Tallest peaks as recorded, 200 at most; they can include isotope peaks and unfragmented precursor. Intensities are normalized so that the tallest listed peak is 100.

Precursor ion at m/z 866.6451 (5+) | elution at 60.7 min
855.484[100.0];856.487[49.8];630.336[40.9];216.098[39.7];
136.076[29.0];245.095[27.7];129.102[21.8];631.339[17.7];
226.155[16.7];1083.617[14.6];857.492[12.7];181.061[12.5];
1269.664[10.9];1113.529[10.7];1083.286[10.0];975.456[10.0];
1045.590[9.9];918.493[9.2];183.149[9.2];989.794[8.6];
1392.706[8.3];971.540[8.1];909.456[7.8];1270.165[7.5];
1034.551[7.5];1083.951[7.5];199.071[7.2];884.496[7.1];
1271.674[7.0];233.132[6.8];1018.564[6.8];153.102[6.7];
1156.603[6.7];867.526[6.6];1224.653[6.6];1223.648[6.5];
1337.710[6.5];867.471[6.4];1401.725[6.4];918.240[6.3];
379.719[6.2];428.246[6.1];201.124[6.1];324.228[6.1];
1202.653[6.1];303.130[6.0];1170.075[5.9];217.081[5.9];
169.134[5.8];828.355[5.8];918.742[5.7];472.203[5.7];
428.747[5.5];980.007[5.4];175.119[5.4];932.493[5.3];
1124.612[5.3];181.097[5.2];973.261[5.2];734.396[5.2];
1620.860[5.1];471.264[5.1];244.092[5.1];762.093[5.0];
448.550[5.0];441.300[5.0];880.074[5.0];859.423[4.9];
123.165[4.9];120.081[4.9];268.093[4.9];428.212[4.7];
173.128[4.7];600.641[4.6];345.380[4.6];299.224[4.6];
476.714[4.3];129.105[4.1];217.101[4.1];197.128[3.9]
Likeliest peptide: SQSNPM[+15.9949]PIIM[+15.9949]VTAKGEEVDRIVGLEIGADDYIPKPFNPR
Conf.: 0.60
Marked peaks: 855.484 [y(7)], 856.487 [y(7) 13C], 630.336 [y(5)], 216.098 [b(2)], 136.076 [imm Y], 631.339 [y(5) 13C], 857.492 [y(7) 13C2], 199.071 [b(2)-NH3], 1223.648 [y(33) 3+], 379.719 [y(6) 2+], 428.246 [y(7) 2+], 324.228 [internal PII], 303.130 [b(3)], 428.747 [y(7) 2+ 13C], 175.119 [y(1)], 471.264 [internal M[+15.9949]PII], 244.092 [internal GAD], 120.081 [imm F], 217.101 [b(2) 13C]

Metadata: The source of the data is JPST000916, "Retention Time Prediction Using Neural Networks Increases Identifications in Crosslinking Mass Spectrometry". Origin (species): Escherichia coli. Experimental condition: material: Fanconi anaemia monoubiquitin ligase complex; extract: SCX fractionation; fraction: SCX 25 to 28. Proteins were subjected to digestion with trypsin. Instrument for these spectra: Q Exactive.